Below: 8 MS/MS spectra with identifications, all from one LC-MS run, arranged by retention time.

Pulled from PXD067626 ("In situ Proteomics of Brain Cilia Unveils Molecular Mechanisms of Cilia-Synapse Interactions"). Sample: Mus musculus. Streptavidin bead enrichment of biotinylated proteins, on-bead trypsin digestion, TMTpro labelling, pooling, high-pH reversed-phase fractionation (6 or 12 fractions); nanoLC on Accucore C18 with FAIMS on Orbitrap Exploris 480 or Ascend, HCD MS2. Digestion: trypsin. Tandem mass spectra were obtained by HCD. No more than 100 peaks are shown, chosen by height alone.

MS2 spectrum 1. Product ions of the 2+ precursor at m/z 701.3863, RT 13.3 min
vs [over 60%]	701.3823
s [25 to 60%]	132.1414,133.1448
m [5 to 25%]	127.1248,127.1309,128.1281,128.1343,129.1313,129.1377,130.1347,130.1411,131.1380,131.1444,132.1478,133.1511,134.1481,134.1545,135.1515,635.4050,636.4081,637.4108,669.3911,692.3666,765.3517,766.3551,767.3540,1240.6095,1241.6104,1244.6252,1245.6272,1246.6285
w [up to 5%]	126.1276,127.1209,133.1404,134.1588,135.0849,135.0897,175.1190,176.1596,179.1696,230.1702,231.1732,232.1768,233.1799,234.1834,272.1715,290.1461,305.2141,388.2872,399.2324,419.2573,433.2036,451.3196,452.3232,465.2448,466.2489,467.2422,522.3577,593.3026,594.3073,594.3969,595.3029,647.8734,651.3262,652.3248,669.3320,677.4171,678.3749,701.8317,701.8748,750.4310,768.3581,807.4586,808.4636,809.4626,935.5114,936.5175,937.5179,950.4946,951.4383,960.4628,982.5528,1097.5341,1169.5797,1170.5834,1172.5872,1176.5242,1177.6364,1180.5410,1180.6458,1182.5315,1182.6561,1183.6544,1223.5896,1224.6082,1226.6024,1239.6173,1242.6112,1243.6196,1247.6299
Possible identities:
1. [+304.2071]-C[+57.0215]GAGDPSK[+304.2071] at M+2: fairly confident
Modified residues: a TMTpro tag on the N-terminus, carbamidomethylation on C1 and a TMTpro tag on K8 | Chemical formula: C46[13C]14H100N12[15N]4O19S | Matched intensity: 63% | Bond coverage: 5 of 7 | Precursor neutral mass: 1400.758 Da (M+2 peak)
Ions assigned:
ion	m/z
tag reporter	126.1276
tag reporter	127.1209
tag reporter	127.1248
tag reporter	127.1309
tag reporter	128.1281
tag reporter	128.1343
tag reporter	129.1313
tag reporter	129.1377
tag reporter	130.1347
tag reporter	130.1411
tag reporter	131.1380
tag reporter	131.1444
tag reporter	132.1414
tag reporter	132.1478
tag reporter	133.1404
tag reporter	133.1448
tag reporter	133.1511
tag reporter	134.1481
tag reporter	134.1545
tag reporter	134.1588
tag reporter	135.1515
cleaved tag	305.2141
y1	451.3196
y1 iso1	452.3232
b1	465.2448
b1 iso1	466.2489
b3	593.3026
b3 iso1	594.3073
y3	635.4050
y3 iso1	636.4081
y3 iso2	637.4108
y4	750.4310
b5	765.3517
b5 iso1	766.3551
b5 iso2	767.3540
b5 iso3	768.3581
y5	807.4586
y5 iso1	808.4636
y5 iso2	809.4626
y7	935.5114
y7 iso1	936.5175
y7 iso2	937.5179

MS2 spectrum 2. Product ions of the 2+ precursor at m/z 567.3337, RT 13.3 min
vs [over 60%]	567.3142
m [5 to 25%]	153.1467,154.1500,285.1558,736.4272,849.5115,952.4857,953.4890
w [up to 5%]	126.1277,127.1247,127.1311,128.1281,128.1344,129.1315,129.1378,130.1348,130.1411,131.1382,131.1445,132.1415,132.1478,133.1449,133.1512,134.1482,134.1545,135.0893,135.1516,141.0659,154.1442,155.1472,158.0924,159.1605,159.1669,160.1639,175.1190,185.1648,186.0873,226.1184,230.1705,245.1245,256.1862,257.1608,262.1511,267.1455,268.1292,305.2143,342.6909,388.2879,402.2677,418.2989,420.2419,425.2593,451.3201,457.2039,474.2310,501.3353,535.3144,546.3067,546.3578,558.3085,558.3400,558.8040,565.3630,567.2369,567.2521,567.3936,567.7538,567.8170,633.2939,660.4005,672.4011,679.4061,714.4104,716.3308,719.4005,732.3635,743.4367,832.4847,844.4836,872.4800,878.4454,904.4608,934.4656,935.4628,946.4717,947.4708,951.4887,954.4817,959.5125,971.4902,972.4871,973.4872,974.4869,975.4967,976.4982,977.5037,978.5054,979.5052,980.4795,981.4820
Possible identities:
1. NAVIGNNK[+304.2071]: confident
Modified residues: a TMTpro tag on K8 | Chemical formula: C42[13C]7H85N13[15N]2O15 | Matched intensity: 28% | Bond coverage: 6 of 7 | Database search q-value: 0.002 | Precursor neutral mass: 1132.653 Da
Ions assigned:
ion	m/z
tag reporter	126.1277
tag reporter	127.1247
tag reporter	127.1311
tag reporter	128.1281
tag reporter	128.1344
tag reporter	129.1315
tag reporter	129.1378
tag reporter	130.1348
tag reporter	130.1411
tag reporter	131.1382
tag reporter	131.1445
tag reporter	132.1415
tag reporter	132.1478
tag reporter	133.1449
tag reporter	133.1512
tag reporter	134.1482
tag reporter	134.1545
tag reporter	135.1516
a2	158.0924
b2	186.0873
a3	257.1608
b3-18	267.1455
b3-17	268.1292
b3	285.1558
cleaved tag	305.2143
y5(2+)	425.2593
y1	451.3201
y2	565.3630
y3	679.4061
y4-17	719.4005
y4	736.4272
y5-17	832.4847
y5	849.5115

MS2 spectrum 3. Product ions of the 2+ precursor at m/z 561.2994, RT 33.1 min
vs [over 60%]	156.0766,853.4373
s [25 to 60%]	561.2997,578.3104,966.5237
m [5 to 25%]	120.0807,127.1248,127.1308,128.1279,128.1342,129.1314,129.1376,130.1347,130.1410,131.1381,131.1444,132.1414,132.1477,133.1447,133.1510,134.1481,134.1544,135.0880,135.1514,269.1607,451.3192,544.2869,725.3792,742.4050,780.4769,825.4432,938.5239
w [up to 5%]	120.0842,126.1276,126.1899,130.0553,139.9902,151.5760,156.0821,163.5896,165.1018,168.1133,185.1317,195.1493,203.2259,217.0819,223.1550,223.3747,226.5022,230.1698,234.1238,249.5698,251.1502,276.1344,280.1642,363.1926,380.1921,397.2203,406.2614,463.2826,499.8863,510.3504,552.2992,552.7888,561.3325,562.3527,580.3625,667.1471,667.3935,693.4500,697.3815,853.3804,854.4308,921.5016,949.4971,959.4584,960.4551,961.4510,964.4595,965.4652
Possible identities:
1. [+304.2071]-TGDFQLH: confident
Modified residues: a TMTpro tag on the N-terminus | Chemical formula: C44[13C]7H77N11[15N]2O15 | Matched intensity: 84% | Bond coverage: 6 of 6 | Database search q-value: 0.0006 | Precursor neutral mass: 1120.584 Da
Ions assigned:
ion	m/z
Imm-F	120.0807
tag reporter	126.1276
tag reporter	127.1248
tag reporter	127.1308
tag reporter	128.1279
tag reporter	128.1342
tag reporter	129.1314
tag reporter	129.1376
tag reporter	130.1347
tag reporter	130.1410
tag reporter	131.1381
tag reporter	131.1444
tag reporter	132.1414
tag reporter	132.1477
tag reporter	133.1447
tag reporter	133.1510
tag reporter	134.1481
tag reporter	134.1544
tag reporter	135.1514
y1	156.0766
y2-18	251.1502
y2	269.1607
internal FQ	276.1344
y3-17	380.1921
y3	397.2203
b1	406.2614
b2	463.2826
y4	544.2869
prec-18(2+)	552.2992
prec-17(2+)	552.7888
prec(2+)	561.2997
b3	578.3104
a4	697.3815
b4	725.3792
a5	825.4432
b5	853.4373
a6	938.5239
b6-17	949.4971
b6	966.5237

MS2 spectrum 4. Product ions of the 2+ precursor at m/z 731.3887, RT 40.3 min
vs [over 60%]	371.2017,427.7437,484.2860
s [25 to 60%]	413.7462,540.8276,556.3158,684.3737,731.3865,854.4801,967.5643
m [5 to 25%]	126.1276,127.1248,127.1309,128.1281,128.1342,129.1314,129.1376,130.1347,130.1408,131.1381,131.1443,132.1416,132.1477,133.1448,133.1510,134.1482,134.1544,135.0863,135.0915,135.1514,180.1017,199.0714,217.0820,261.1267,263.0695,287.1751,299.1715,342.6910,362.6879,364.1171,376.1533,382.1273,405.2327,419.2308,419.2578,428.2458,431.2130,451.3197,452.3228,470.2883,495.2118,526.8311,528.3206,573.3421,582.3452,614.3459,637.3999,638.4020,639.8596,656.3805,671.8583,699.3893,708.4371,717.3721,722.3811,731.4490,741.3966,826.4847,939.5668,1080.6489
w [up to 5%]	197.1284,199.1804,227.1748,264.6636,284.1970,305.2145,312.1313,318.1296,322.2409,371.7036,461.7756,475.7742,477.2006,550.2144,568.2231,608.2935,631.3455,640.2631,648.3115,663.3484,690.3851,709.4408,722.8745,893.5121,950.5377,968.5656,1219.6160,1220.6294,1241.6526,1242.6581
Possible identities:
1. [+304.2071]-NHQGLLLM[+15.9949]DT: confident
Modified residues: a TMTpro tag on the N-terminus and oxidation on M8 | Chemical formula: C56[13C]7H105N15[15N]2O20S | Matched intensity: 70% | Bond coverage: 9 of 9 | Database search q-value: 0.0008 | Precursor neutral mass: 1460.763 Da
Ions assigned:
ion	m/z
tag reporter	126.1276
tag reporter	127.1248
tag reporter	127.1309
tag reporter	128.1281
tag reporter	128.1342
tag reporter	129.1314
tag reporter	129.1376
tag reporter	130.1347
tag reporter	130.1408
tag reporter	131.1381
tag reporter	131.1443
tag reporter	132.1416
tag reporter	132.1477
tag reporter	133.1448
tag reporter	133.1510
tag reporter	134.1482
tag reporter	134.1544
tag reporter	135.1514
internal LL-28	199.1804
y2-18	217.0820
internal LL	227.1748
internal LM[+15.9949]	261.1267
internal M[+15.9949]D	263.0695
internal GLL	284.1970
internal QGL	299.1715
cleaved tag	305.2145
y3-64	318.1296
y3-18	364.1171
internal LM[+15.9949]D	376.1533
y3	382.1273
b5-17(2+)	419.2308
b1	419.2578
b5(2+)	427.7437
b5(2+) iso1	428.2458
y4-64	431.2130
b6-17(2+)	475.7742
y4-18	477.2006
b6(2+)	484.2860
y4	495.2118
a2	528.3206
b7(2+)	540.8276
b2	556.3158
y5	608.2935
b8(2+)	614.3459
a3	656.3805
b9-17(2+)	663.3484
b9(2+)	671.8583
b3	684.3737
prec-64(2+)	699.3893
prec-18(2+)	722.3811
prec(2+)	731.3865
b4	741.3966
a5	826.4847
b5	854.4801
a6	939.5668
b6-17	950.5377
b6	967.5643
b6 iso1	968.5656
b7	1080.6489

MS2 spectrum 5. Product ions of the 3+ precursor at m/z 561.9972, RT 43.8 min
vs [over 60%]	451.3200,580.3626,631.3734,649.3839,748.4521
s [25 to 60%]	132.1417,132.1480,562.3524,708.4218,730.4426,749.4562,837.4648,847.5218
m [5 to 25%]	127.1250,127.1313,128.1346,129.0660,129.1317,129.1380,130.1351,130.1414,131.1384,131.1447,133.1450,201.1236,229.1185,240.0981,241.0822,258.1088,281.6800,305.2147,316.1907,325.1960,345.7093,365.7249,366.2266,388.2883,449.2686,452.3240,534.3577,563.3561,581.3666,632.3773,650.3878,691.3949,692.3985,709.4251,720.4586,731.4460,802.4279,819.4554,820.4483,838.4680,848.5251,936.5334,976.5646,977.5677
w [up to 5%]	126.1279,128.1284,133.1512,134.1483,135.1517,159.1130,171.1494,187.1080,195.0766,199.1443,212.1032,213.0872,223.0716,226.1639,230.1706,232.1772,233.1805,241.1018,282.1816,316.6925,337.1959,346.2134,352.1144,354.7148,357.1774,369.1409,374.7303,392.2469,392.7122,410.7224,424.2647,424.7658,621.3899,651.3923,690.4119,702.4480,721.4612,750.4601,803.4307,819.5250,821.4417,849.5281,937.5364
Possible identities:
1. [+304.2071]-SGISVVEQEK[+304.2071]: confident
Modified residues: a TMTpro tag on the N-terminus and a TMTpro tag on K10 | Chemical formula: C61[13C]14H128N14[15N]4O24 | Matched intensity: 89% | Bond coverage: 8 of 9 | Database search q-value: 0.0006 | Precursor neutral mass: 1682.970 Da
Ions assigned:
ion	m/z
tag reporter	126.1279
tag reporter	127.1250
tag reporter	127.1313
tag reporter	128.1284
tag reporter	128.1346
tag reporter	129.1317
tag reporter	129.1380
tag reporter	130.1351
tag reporter	130.1414
tag reporter	131.1384
tag reporter	131.1447
tag reporter	132.1417
tag reporter	132.1480
tag reporter	133.1450
tag reporter	133.1512
tag reporter	134.1483
tag reporter	135.1517
internal SV-28	159.1130
internal VV-28	171.1494
internal SV	187.1080
internal VV	199.1443
internal IS	201.1236
y1(2+)	226.1639
internal VE	229.1185
internal EQ-18	240.0981
internal EQ-18 iso1	241.1018
internal EQ	258.1088
y2-18(2+)	281.6800
y2-18(2+) iso1	282.1816
cleaved tag	305.2147
y3-18(2+)	345.7093
y3-18(2+) iso1	346.2134
y3(2+)	354.7148
internal VEQ	357.1774
b1	392.2469
y4-17(2+)	410.7224
b2	449.2686
y1	451.3200
y1 iso1	452.3240
a3	534.3577
y2-18	562.3524
y2-18 iso1	563.3561
y2	580.3626
y2 iso1	581.3666
a4	621.3899
b4-18	631.3734
b4-18 iso1	632.3773
b4	649.3839
b4 iso1	650.3878
b4 iso2	651.3923
y3-18	690.4119
y3-17	691.3949
y3-17 iso1	692.3985
y3	708.4218
y3 iso1	709.4251
a5	720.4586
a5 iso1	721.4612
b5-18	730.4426
b5-18 iso1	731.4460
b5	748.4521
b5 iso1	749.4562
b5 iso2	750.4601
y4-18	819.4554
a6	819.5250
y4	837.4648
y4 iso1	838.4680
b6	847.5218
b6 iso1	848.5251
b6 iso2	849.5281
y5	936.5334
y5 iso1	937.5364
b7	976.5646
b7 iso1	977.5677

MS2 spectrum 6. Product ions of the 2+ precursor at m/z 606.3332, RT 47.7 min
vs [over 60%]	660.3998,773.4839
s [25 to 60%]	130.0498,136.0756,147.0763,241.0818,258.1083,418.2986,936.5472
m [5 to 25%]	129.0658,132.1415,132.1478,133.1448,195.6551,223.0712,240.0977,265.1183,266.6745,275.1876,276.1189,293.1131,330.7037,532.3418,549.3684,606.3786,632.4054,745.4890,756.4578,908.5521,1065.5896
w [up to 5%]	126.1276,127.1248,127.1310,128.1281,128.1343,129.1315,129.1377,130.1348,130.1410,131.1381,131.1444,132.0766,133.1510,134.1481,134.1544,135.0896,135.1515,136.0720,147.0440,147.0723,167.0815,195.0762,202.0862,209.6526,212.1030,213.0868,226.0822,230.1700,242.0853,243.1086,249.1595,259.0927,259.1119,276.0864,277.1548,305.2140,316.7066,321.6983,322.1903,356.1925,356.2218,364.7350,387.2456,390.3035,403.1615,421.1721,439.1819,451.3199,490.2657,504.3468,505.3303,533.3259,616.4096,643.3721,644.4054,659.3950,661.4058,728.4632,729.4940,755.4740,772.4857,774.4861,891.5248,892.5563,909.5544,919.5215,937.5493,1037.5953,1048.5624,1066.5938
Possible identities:
1. [+304.2071]-INQLYEQ: confident
Modified residues: a TMTpro tag on the N-terminus | Chemical formula: C48[13C]7H87N11[15N]2O17 | Matched intensity: 77% | Bond coverage: 6 of 6 | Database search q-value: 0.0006 | Precursor neutral mass: 1210.652 Da
Ions assigned:
ion	m/z
tag reporter	126.1276
tag reporter	127.1248
tag reporter	127.1310
tag reporter	128.1281
tag reporter	128.1343
y1-18	129.0658
tag reporter	129.1315
tag reporter	129.1377
tag reporter	130.1348
tag reporter	130.1410
tag reporter	131.1381
tag reporter	131.1444
tag reporter	132.1415
tag reporter	132.1478
tag reporter	133.1448
tag reporter	133.1510
tag reporter	134.1481
tag reporter	134.1544
tag reporter	135.1515
Imm-Y	136.0756
y1	147.0763
internal NQ	243.1086
internal LY-28	249.1595
y2-18	258.1083
y2-17	259.0927
y2-18 iso1	259.1119
internal YE-28	265.1183
y2	276.1189
internal LY	277.1548
internal YE	293.1131
cleaved tag	305.2140
internal NQL	356.1925
a1	390.3035
b1	418.2986
y3-18	421.1721
y3	439.1819
a2	504.3468
b2	532.3418
a3	632.4054
b3-17	643.3721
b3	660.3998
b3 iso1	661.4058
a4	745.4890
b4-18	755.4740
b4-17	756.4578
b4	773.4839
b4 iso1	774.4861
a5	908.5521
a5 iso1	909.5544
b5-17	919.5215
b5	936.5472
b5 iso1	937.5493
a6	1037.5953
b6-17	1048.5624
b6	1065.5896
b6 iso1	1066.5938

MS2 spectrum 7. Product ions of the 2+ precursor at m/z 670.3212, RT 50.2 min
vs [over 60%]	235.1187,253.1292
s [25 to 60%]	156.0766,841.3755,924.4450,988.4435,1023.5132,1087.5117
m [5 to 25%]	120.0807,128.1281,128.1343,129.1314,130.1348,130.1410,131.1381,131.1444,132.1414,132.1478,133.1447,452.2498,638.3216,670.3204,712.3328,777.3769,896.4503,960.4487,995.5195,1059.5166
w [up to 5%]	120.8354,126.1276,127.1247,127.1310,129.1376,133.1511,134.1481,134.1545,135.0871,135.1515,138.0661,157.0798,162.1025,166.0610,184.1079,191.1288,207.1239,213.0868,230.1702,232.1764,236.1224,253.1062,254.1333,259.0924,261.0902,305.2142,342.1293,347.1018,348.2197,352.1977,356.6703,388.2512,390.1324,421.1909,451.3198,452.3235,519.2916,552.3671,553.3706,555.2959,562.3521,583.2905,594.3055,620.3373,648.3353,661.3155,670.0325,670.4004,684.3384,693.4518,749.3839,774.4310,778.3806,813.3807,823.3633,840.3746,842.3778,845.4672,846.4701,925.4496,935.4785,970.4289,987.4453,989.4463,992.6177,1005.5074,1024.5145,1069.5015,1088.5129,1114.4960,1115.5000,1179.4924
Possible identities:
1. [+304.2071]-M[+15.9949]MEEFVPH: confident
Modified residues: a TMTpro tag on the N-terminus and oxidation on M1 | Chemical formula: C53[13C]7H91N11[15N]2O17S2 | Matched intensity: 90% | Bond coverage: 7 of 7 | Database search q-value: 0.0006 | Precursor neutral mass: 1338.628 Da
Ions assigned:
ion	m/z
Imm-F	120.0807
tag reporter	126.1276
tag reporter	127.1247
tag reporter	127.1310
tag reporter	128.1281
tag reporter	128.1343
tag reporter	129.1314
tag reporter	129.1376
tag reporter	130.1348
tag reporter	130.1410
tag reporter	131.1381
tag reporter	131.1444
tag reporter	132.1414
tag reporter	132.1478
tag reporter	133.1447
tag reporter	133.1511
tag reporter	134.1481
tag reporter	134.1545
tag reporter	135.1515
y1-18	138.0661
y1	156.0766
y1 iso1	157.0798
y2-18	235.1187
y2-18 iso1	236.1224
y2	253.1292
y2 iso1	254.1333
internal EE	259.0924
internal ME	261.0902
cleaved tag	305.2142
y3	352.1977
internal MEE	390.1324
b1	452.2498
b2-64	519.2916
a2	555.2959
b2	583.2905
prec-64(2+)	638.3216
b3-64	648.3353
prec-18(2+)	661.3155
prec(2+)	670.3204
a3	684.3384
b3	712.3328
b4-64	777.3769
b4-64 iso1	778.3806
a4	813.3807
b4-18	823.3633
b4	841.3755
b4 iso1	842.3778
b5-64	924.4450
b5-64 iso1	925.4496
a5	960.4487
b5-18	970.4289
b5	988.4435
b5 iso1	989.4463
b6-64	1023.5132
b6-64 iso1	1024.5145
a6	1059.5166
b6-18	1069.5015
b6	1087.5117
b6 iso1	1088.5129

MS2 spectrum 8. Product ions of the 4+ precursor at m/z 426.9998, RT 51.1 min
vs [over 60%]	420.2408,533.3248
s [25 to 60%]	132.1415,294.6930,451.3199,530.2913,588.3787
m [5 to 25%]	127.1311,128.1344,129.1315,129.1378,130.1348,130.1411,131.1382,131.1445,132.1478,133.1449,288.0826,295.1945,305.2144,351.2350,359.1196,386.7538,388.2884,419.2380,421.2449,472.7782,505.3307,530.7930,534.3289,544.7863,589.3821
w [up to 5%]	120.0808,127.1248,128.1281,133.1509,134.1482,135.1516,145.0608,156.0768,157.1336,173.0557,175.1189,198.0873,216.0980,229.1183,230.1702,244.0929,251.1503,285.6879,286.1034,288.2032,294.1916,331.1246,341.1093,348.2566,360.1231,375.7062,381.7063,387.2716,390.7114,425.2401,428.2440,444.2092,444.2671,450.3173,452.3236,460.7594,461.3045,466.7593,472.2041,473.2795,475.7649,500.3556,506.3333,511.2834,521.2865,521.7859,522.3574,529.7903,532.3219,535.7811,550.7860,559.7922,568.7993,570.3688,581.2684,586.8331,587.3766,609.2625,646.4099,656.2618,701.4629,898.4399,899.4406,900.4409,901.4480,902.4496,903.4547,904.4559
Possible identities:
1. [+304.2071]-DIIN[+0.9840]GDAIHK[+304.2071]: fairly confident
Modified residues: a TMTpro tag on the N-terminus, deamidation on N4 and a TMTpro tag on K10 | Chemical formula: C63[13C]14H127N15[15N]4O23 | Matched intensity: 84% | Bond coverage: 9 of 9 | Precursor neutral mass: 1703.970 Da
Ions assigned:
ion	m/z
tag reporter	127.1248
tag reporter	127.1311
tag reporter	128.1281
tag reporter	128.1344
tag reporter	129.1315
tag reporter	129.1378
tag reporter	130.1348
tag reporter	130.1411
tag reporter	131.1382
tag reporter	131.1445
tag reporter	132.1415
tag reporter	132.1478
tag reporter	133.1449
tag reporter	133.1509
tag reporter	134.1482
tag reporter	135.1516
internal N[+0.9840]G-28	145.0608
internal N[+0.9840]G	173.0557
internal IN[+0.9840]	229.1183
internal GDA	244.0929
internal IH	251.1503
internal N[+0.9840]GD	288.0826
y2(2+)	294.6930
y2(2+) iso1	295.1945
cleaved tag	305.2144
y3(2+)	351.2350
internal N[+0.9840]GDA	359.1196
internal N[+0.9840]GDA iso1	360.1231
y4(2+)	386.7538
b1	420.2408
b1 iso1	421.2449
y5(2+)	444.2671
y1	451.3199
y1 iso1	452.3236
y6(2+)	472.7782
y6(2+) iso1	473.2795
a2	505.3307
a2 iso1	506.3333
y7-18(2+)	521.2865
y7-18(2+) iso1	521.7859
y7(2+)	530.2913
y7(2+) iso1	530.7930
b2	533.3248
b2 iso1	534.3289
y2-18	570.3688
y8(2+)	586.8331
y2	588.3787
y2 iso1	589.3821
b3	646.4099
y3	701.4629